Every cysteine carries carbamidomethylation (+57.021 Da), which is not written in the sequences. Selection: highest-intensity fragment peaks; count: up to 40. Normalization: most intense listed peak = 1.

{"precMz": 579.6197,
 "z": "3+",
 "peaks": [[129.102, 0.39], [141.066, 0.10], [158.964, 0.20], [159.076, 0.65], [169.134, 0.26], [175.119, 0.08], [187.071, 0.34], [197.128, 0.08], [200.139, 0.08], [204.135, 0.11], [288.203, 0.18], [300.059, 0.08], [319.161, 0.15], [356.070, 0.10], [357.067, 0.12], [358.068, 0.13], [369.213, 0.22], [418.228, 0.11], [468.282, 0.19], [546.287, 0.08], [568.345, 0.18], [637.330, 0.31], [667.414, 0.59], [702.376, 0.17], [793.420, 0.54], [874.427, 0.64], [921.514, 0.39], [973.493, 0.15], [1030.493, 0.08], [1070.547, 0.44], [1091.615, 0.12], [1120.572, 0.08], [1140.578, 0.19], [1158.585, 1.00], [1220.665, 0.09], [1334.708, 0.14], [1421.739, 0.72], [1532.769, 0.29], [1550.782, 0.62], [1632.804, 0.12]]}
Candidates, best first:
- DAESNEGIKGVGYELR (confident, 99%)
Modified residues: none
Error: -0.2 ppm
Share of listed intensity explained: 43%
From protein: Putative S-layer domain protein (NCAV_1577, A0A2K5ASX3)
Residues: 70-85
Organism: Candidatus Nitrosocaldus
Observed mass: 1735.837 Da
Ions assigned: y1+ +R 175.119, y2+ +L 288.203, y5+ +GYE 637.330, y7+ +GV 793.420, y8+ +K 921.514, y10+ +GI 1091.615, y11+ +E 1220.665, y12+ +N 1334.708, y13+ +S 1421.739, y14+ +E 1550.782, b2+ +DA 187.071, y14-H2O+ 1532.769, a2+ 159.076

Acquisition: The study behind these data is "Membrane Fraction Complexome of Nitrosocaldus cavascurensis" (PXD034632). The material is from Candidatus Nitrosocaldus cavascurensis. Experimental condition: material: cell membrane fraction; medium: freshwater medium with 1 mM ammonium chloride and 1 mM pyruvate; setting: bioreactor batch culture at 68 °C, pH 7.0; extract: n-dodecyl-beta-D-maltoside solubilized membrane proteins, blue-native PAGE gel bands. The protease used was trypsin. Data acquired on Q Exactive HF. Multiply charged fragments may be listed at their singly charged m/z, since the data were charge-deconvoluted.